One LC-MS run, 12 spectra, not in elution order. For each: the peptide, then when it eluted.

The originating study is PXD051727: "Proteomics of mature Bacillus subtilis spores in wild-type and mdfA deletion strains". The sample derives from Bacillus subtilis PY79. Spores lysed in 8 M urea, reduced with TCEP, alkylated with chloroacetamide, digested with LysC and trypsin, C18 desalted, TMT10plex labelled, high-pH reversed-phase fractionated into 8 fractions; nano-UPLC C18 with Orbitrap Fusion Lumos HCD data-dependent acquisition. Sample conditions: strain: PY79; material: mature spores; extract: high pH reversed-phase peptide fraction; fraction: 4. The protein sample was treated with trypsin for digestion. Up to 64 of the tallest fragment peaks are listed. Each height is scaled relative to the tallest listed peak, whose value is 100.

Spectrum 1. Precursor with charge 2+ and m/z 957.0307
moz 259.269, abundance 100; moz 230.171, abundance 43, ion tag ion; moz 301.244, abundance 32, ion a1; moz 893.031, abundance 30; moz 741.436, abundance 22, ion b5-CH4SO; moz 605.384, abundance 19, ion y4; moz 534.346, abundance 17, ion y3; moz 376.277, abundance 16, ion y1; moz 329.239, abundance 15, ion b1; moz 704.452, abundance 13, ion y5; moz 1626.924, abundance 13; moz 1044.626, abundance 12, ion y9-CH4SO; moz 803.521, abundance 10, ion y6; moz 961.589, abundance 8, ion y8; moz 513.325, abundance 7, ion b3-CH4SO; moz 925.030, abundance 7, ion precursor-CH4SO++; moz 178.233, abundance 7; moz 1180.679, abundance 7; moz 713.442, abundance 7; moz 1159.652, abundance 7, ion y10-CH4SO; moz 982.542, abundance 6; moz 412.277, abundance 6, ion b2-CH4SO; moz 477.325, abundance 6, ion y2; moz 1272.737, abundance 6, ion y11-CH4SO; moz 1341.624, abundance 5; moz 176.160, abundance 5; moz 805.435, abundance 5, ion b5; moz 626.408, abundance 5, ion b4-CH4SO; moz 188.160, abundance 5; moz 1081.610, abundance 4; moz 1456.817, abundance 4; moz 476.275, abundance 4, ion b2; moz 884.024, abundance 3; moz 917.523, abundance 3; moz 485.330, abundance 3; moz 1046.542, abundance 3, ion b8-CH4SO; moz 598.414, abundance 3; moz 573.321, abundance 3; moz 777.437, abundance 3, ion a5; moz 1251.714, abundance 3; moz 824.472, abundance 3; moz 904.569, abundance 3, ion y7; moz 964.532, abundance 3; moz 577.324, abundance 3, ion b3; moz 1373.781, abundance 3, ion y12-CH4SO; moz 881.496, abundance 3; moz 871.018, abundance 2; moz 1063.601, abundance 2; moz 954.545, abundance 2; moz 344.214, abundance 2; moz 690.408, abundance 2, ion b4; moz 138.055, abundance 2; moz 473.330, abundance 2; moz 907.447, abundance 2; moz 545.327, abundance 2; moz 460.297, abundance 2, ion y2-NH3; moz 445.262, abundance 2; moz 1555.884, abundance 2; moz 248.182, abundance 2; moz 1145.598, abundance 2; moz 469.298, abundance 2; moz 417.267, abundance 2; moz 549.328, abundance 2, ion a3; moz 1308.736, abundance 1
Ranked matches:
  [+229.1629]-VM[+15.9949]TLDM[+15.9949]GTVVAGTK[+229.1629] - 0.99
Retention time: 50.0 min

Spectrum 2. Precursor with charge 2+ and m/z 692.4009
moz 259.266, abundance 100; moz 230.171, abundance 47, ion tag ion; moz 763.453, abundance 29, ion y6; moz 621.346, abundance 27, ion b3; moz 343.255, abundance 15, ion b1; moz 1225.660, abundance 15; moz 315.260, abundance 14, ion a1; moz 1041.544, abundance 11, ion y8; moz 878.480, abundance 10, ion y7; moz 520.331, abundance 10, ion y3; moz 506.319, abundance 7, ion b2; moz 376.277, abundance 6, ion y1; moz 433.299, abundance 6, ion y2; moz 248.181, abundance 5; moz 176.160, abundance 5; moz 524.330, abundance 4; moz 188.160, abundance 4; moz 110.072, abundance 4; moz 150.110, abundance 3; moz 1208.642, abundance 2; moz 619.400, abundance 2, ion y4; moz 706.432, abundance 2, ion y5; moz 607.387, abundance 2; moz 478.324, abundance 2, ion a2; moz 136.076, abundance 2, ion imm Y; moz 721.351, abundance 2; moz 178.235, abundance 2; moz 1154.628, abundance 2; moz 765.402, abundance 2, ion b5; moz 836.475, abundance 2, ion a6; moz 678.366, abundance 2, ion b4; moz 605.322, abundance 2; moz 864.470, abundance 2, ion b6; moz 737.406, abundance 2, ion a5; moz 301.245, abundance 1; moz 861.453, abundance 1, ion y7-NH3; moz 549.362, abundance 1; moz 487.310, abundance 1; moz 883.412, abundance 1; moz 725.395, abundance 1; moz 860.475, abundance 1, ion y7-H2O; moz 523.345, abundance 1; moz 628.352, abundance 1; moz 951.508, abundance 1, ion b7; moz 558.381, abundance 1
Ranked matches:
  [+229.1629]-IYDGSVSGK[+229.1629] - 0.99
Retention time: 39.5 min

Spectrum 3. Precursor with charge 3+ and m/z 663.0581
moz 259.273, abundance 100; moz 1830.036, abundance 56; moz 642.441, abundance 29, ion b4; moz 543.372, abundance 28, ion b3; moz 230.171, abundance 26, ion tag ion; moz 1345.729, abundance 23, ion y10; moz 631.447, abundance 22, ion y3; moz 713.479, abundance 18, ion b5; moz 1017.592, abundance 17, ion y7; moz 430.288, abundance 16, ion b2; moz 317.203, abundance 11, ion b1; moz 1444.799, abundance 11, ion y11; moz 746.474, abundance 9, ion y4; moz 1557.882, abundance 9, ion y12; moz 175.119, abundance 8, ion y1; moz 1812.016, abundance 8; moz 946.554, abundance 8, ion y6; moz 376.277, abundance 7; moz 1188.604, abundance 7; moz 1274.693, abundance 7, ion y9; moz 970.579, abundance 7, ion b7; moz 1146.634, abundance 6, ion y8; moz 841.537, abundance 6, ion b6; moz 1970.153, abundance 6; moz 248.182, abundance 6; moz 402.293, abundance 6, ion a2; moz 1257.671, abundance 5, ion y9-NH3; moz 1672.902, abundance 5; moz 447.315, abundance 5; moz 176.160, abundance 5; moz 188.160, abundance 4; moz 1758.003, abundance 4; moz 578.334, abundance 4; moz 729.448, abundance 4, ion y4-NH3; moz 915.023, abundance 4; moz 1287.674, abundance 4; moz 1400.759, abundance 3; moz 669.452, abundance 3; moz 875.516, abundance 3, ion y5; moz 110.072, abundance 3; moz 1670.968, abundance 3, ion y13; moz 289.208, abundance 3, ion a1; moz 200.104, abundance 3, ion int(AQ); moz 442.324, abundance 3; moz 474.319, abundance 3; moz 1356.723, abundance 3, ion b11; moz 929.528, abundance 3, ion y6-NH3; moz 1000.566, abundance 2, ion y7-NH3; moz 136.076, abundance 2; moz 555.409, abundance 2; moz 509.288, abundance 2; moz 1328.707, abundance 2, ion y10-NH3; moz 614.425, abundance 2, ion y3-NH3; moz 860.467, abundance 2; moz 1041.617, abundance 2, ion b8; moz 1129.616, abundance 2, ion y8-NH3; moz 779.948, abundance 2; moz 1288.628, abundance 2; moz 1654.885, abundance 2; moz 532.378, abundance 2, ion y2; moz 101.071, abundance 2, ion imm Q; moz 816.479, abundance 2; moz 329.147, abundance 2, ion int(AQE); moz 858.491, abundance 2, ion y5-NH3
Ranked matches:
  [+229.1629]-SILVAQEAAEDVK[+229.1629]R - 0.99
Retention time: 56.9 min

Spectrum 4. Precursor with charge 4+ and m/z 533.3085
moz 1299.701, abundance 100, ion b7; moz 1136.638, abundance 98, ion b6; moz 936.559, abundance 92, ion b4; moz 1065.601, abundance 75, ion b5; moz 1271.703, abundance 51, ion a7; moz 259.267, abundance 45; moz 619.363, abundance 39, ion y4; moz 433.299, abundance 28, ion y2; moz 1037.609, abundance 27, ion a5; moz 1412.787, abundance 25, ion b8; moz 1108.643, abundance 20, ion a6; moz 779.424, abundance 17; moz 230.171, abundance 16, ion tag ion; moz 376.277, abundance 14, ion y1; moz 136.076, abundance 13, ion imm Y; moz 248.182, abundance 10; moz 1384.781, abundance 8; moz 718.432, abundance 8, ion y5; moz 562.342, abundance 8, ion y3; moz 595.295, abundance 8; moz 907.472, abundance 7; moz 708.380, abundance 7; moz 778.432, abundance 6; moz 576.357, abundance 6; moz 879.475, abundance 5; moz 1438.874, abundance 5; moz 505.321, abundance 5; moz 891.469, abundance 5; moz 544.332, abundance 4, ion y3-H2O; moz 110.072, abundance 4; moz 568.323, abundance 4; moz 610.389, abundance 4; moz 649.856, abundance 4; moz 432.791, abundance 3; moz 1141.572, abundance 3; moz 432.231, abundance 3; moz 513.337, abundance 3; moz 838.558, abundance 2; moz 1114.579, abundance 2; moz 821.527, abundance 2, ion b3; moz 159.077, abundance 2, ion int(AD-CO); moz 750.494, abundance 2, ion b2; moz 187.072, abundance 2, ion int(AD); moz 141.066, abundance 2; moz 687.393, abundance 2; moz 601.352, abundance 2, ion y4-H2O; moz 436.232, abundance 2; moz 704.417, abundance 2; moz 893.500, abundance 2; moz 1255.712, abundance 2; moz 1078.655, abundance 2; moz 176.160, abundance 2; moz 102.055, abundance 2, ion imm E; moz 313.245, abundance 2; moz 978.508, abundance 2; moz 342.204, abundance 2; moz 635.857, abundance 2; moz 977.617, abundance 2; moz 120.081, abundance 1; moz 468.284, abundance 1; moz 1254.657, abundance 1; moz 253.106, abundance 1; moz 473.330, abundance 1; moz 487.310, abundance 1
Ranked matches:
  [+229.1629]-YK[+229.1629]ADEAYLVGEGK[+229.1629] - 0.99
Retention time: 52.4 min

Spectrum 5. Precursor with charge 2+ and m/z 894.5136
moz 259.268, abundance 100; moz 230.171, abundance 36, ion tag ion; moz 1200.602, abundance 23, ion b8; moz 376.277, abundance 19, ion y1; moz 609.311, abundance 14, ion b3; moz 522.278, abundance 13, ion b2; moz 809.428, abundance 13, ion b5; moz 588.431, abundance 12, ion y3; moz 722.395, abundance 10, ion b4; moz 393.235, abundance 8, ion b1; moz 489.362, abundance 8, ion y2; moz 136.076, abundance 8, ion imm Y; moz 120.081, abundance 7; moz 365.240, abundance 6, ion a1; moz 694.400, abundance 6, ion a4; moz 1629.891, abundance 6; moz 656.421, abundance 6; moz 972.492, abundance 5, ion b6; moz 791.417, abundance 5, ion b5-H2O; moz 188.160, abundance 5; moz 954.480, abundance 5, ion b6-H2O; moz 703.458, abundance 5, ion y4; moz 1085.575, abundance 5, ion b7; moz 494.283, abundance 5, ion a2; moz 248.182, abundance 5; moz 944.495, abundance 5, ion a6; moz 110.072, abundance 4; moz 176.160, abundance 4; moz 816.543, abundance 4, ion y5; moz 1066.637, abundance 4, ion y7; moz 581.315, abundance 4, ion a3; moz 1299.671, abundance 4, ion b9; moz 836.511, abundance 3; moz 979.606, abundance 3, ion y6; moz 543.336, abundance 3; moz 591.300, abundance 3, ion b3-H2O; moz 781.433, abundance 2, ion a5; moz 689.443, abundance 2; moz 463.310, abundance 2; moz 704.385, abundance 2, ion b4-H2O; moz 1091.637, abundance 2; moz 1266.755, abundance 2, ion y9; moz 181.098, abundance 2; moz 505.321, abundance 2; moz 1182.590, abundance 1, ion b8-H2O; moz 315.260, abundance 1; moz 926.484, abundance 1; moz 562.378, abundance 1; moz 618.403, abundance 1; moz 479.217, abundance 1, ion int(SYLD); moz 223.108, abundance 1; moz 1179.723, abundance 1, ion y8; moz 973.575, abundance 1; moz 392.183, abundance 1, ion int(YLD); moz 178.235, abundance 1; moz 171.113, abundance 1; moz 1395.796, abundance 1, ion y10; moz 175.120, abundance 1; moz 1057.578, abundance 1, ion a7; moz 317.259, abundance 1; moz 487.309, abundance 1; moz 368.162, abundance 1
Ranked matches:
  [+229.1629]-YESLSYLDVLK[+229.1629] - 0.99
Retention time: 86.3 min

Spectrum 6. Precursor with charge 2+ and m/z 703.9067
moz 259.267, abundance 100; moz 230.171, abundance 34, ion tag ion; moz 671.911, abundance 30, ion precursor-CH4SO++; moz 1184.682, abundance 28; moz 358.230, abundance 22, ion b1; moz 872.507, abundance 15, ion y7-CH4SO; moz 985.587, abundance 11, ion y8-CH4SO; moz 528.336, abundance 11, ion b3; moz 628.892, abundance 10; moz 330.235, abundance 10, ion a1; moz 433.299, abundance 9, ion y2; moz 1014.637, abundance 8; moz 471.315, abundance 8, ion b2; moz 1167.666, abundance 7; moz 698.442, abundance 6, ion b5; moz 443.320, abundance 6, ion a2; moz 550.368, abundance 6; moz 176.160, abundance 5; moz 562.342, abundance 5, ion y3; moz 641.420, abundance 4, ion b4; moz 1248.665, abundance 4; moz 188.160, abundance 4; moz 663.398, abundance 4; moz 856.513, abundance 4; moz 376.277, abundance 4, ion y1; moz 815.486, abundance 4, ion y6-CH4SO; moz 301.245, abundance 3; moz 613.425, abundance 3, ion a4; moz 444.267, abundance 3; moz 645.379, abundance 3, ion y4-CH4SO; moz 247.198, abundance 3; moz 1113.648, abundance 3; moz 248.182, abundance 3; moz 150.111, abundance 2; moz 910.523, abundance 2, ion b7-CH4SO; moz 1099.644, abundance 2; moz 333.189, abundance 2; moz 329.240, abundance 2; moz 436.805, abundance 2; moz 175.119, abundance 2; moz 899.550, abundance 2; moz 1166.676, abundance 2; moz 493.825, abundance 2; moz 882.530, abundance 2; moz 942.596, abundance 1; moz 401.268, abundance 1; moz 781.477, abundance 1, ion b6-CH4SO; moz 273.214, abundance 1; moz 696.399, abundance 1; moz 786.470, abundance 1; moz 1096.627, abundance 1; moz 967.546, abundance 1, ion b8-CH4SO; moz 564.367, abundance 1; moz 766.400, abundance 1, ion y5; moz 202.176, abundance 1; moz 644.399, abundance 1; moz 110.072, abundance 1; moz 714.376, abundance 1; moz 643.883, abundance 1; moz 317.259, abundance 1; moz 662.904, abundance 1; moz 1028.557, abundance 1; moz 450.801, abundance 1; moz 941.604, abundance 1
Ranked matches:
  [+229.1629]-QIGLGM[+15.9949]EGK[+229.1629] - 0.99
Retention time: 40.1 min

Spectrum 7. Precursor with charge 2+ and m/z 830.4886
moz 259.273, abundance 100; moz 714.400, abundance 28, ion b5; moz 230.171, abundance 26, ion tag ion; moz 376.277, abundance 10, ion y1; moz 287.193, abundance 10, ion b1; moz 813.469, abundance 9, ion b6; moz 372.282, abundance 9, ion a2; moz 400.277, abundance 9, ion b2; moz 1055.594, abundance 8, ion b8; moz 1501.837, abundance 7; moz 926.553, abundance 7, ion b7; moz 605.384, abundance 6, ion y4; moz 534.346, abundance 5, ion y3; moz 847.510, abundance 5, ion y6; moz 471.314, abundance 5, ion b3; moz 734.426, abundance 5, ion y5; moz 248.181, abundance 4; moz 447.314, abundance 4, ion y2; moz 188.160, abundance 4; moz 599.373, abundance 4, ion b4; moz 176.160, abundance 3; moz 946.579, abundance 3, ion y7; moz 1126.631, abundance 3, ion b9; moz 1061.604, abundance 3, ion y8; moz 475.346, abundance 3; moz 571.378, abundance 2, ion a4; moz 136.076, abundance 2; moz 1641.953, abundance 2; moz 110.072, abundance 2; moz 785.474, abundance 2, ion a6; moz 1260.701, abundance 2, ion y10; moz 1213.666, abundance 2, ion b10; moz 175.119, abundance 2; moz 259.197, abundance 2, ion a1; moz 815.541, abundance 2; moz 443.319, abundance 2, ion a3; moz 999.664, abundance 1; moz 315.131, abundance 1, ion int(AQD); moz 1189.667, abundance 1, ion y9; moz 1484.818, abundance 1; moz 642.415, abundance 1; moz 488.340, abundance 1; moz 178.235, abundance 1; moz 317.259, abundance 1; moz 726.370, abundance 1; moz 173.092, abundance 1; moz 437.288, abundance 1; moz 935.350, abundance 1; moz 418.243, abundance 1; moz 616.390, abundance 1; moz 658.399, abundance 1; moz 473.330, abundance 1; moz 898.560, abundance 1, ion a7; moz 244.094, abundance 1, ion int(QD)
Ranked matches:
  [+229.1629]-GIAQDVLEASAK[+229.1629] - 0.99
Retention time: 63.9 min

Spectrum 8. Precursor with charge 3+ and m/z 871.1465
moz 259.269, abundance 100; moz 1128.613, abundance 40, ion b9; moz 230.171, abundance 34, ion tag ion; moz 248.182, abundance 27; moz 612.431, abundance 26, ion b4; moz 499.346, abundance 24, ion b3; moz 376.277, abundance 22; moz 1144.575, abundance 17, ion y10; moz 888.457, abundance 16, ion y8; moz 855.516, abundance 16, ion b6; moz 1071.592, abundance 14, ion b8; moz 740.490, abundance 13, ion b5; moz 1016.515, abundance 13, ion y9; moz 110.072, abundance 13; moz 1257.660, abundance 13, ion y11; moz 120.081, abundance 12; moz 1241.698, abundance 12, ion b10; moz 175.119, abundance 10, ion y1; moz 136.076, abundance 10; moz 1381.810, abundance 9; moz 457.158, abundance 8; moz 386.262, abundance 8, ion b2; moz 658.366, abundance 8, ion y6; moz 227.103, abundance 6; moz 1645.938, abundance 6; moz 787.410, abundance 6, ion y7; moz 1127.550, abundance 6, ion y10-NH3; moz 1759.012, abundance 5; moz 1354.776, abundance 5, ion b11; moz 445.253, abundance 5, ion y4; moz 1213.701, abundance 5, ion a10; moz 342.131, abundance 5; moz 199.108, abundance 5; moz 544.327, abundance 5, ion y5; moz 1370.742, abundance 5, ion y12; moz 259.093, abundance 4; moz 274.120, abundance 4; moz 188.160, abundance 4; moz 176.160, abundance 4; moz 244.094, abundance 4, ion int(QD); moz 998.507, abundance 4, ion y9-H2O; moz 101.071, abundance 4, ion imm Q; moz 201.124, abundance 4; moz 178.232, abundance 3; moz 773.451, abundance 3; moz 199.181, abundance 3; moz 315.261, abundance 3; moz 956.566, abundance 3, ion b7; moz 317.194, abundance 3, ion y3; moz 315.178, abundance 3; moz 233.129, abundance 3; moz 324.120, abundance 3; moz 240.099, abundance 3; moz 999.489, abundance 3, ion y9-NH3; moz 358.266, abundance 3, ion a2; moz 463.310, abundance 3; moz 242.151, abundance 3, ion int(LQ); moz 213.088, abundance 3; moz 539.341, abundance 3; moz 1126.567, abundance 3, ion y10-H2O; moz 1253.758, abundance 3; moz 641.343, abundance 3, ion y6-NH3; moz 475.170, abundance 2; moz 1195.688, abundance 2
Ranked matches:
  [+229.1629]-GVLLQDTDGILIQQTENVQAAR - 0.99
Retention time: 82.2 min

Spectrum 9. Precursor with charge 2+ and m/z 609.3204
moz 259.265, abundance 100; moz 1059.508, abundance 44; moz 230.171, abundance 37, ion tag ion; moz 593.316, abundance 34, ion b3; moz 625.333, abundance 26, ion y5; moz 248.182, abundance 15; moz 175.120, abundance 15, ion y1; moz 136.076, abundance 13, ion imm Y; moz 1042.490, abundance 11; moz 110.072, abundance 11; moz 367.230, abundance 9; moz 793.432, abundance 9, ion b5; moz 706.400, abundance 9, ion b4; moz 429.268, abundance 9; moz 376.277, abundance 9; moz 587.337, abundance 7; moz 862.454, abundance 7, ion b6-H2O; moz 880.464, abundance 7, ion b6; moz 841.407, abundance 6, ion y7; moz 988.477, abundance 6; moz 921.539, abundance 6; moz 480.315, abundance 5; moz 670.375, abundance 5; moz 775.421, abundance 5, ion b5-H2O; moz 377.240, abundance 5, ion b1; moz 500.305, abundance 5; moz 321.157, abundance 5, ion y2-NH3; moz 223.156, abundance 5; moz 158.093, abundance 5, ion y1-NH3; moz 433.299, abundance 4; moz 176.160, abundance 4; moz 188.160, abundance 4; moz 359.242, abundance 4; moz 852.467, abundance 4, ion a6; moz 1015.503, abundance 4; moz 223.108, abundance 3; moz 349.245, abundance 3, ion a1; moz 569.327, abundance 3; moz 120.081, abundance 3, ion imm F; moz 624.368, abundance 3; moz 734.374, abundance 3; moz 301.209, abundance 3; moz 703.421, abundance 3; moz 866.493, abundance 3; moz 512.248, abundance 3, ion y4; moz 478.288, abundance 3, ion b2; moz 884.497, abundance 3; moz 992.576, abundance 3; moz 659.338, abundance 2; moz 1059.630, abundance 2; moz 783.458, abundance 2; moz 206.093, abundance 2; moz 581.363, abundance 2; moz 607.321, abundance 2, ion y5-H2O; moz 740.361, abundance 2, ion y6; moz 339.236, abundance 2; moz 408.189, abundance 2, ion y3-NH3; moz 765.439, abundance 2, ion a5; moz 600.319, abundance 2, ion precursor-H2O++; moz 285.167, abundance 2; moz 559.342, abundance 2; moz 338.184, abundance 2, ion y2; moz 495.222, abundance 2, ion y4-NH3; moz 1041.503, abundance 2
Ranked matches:
  [+229.1629]-FTDISSYR - 0.99
Retention time: 48.7 min

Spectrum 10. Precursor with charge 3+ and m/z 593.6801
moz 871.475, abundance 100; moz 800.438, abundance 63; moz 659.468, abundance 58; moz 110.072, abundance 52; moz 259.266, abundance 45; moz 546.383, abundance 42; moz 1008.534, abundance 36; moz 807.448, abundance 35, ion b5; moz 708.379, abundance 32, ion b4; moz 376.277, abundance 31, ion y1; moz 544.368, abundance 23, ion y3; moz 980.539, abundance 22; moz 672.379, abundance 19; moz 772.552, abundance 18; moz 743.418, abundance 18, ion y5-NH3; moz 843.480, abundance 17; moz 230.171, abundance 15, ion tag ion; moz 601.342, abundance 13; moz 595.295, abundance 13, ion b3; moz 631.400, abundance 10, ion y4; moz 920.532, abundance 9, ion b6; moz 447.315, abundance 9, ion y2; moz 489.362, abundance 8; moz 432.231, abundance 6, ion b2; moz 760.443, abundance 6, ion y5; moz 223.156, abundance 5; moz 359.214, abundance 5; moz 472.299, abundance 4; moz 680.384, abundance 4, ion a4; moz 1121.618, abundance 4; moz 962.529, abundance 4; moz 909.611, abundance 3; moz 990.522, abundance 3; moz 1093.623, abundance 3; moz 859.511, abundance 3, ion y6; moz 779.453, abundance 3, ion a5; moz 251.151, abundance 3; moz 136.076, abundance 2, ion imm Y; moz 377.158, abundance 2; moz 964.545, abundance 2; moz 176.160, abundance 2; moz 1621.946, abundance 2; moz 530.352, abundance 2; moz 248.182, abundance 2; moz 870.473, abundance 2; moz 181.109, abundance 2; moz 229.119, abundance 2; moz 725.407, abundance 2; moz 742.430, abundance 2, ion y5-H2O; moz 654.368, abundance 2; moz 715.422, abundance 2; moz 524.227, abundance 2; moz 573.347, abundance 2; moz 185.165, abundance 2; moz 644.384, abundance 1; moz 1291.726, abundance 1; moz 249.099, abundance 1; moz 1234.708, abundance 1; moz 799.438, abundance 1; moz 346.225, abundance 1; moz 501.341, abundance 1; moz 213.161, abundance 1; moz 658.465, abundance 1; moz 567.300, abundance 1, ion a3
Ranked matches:
  [+229.1629]-SDYLVIVESPAK[+229.1629] - 0.99
Likely interfering peptide: [+229.1629]-ELEAAGAHILGIK[+229.1629], charge 3, m/z 594.03; its peaks: b2 472.299, y2 489.362, y3 546.383, b3 601.342, y4 659.468, b4 672.379, y5 772.552, b6 800.438, b7 871.475, y6 909.611, b8 1008.534, b9 1121.618, b10 1234.708, b11 1291.726
Retention time: 69.8 min

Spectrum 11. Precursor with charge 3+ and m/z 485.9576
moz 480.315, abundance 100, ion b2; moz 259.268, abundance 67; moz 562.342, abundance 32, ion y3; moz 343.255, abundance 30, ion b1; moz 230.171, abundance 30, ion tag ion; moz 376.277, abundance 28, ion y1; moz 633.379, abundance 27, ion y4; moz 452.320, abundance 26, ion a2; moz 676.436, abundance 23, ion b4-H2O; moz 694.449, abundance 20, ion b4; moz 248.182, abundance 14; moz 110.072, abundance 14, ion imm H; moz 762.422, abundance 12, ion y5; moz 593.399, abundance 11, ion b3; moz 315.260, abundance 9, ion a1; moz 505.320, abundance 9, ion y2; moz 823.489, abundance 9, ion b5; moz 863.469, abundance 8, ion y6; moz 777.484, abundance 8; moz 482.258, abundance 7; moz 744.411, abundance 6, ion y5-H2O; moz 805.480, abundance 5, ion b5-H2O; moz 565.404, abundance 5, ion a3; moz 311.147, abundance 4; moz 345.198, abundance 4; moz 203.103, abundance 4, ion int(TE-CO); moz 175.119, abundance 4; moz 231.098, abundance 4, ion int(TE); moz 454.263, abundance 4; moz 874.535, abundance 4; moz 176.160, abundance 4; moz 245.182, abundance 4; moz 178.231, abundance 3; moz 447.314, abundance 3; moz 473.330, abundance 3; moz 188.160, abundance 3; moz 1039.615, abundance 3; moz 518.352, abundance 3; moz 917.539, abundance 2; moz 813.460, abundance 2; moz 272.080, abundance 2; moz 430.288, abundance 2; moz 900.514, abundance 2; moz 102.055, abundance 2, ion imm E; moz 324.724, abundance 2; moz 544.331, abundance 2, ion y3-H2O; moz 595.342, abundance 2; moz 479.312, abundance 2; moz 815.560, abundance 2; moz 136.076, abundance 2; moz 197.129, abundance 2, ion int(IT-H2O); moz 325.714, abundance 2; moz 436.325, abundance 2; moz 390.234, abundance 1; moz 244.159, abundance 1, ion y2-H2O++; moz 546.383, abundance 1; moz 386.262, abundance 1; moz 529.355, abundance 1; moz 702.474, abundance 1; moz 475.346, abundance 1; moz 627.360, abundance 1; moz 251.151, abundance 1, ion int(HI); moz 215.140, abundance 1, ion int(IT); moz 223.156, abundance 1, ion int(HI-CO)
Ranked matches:
  [+229.1629]-IHITEAGEK[+229.1629] - 0.99
Retention time: 36.0 min

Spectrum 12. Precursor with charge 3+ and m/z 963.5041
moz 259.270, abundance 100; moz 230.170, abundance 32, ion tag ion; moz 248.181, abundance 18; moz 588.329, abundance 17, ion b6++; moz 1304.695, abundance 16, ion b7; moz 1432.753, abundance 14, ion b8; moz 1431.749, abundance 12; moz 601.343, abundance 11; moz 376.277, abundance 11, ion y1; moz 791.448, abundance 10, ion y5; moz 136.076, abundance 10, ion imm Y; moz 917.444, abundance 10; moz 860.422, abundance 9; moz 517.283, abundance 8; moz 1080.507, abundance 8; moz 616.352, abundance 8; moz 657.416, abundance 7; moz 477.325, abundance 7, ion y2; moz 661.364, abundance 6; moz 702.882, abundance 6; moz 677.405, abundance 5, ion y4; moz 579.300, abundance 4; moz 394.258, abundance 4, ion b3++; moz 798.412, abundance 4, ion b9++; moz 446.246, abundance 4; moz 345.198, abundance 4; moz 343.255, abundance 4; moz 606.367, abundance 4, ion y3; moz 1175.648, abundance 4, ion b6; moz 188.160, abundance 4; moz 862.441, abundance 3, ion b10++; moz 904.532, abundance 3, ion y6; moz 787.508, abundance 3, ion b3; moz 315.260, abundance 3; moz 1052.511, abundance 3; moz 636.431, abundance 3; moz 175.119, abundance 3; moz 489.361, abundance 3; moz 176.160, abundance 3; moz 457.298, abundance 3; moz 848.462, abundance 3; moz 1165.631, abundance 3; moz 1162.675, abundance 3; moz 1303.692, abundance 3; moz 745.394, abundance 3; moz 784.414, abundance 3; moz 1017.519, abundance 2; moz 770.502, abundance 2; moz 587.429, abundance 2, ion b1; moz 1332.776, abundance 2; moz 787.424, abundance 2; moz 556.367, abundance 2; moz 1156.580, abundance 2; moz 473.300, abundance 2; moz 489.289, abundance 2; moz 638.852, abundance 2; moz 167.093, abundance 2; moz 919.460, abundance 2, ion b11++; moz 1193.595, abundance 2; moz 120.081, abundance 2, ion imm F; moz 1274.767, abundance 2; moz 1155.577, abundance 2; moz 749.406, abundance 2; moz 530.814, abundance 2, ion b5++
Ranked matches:
  [+229.1629]-K[+229.1629]AEWSDEQYQNFINAETK[+229.1629] - 0.99
Retention time: 65.3 min